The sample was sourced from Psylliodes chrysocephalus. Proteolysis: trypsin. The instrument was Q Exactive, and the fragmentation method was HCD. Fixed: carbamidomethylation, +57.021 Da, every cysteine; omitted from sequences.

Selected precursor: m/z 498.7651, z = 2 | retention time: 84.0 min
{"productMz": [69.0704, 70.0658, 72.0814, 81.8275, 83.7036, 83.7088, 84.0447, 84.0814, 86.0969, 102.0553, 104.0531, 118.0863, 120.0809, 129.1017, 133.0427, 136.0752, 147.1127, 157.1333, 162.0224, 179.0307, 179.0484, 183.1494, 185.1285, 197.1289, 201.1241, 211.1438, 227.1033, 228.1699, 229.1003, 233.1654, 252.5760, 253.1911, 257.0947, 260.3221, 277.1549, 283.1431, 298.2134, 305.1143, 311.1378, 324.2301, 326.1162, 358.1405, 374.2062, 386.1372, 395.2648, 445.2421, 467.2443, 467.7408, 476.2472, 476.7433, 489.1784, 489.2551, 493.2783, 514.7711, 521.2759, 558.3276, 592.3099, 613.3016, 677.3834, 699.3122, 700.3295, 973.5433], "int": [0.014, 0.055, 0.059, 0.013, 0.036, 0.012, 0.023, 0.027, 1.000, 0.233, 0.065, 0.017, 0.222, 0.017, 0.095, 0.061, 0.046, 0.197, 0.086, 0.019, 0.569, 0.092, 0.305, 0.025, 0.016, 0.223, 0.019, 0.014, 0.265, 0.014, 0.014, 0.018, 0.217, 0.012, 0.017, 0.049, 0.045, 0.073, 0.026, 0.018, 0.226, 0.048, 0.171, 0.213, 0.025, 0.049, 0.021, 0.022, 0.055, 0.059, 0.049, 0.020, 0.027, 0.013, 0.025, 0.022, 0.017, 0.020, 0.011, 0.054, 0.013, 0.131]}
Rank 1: ALIPLYFC
Posterior probability: 0.99
Formula: C49H73N9O11S | Precursor error: +0.6 ppm | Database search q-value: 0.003 | Cleavage: one end was not made by the enzyme | Order not fixed by the main ion series: A1-L2
Peak annotations:
y1 +C: 179.0484
y2 +F: 326.1162
y3 +Y: 489.1784
y5 +PL: 699.3122
b2 +AL: 185.1285
b3 +I: 298.2134
b4 +P: 395.2648
a2: 157.1333
int. IP-CO: 183.1494
int. IP: 211.1438
int. LY: 277.1549
int. YF-CO: 283.1431
int. YF: 311.1378
int. LIP: 324.2301
int. PLY: 374.2062
int. PLYF: 521.2759
immonium P: 70.0658
immonium L/I: 86.0969
immonium F: 120.0809
immonium C(cam): 133.0427
immonium Y: 136.0752